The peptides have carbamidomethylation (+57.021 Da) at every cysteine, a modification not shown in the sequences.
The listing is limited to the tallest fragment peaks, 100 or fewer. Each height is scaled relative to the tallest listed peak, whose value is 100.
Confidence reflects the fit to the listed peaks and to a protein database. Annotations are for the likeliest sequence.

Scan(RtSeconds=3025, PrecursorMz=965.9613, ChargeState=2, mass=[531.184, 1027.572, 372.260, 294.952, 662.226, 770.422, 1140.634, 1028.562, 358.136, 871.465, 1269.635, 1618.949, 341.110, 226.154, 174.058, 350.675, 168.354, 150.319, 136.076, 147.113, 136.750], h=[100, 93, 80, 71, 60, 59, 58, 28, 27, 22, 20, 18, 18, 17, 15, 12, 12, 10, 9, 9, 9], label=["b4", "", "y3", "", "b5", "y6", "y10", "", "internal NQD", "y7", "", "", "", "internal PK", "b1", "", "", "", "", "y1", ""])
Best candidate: (ac)-MNQDMEIGVTPWDPKK
Confidence in the match: 99%
Modified residues: acetylation on the N-terminus | Chemical formula: C84H131N21O27S2 | Precursor mass error: +6.0 ppm | Matched intensity: 60% | Protein match: G protein-activated inward rectifier potassium channel 4 (KCNJ5, P48544) | Position in protein: 9-24 | Species: Homo sapiens

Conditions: Species: Homo sapiens. Fragmentation | HCD.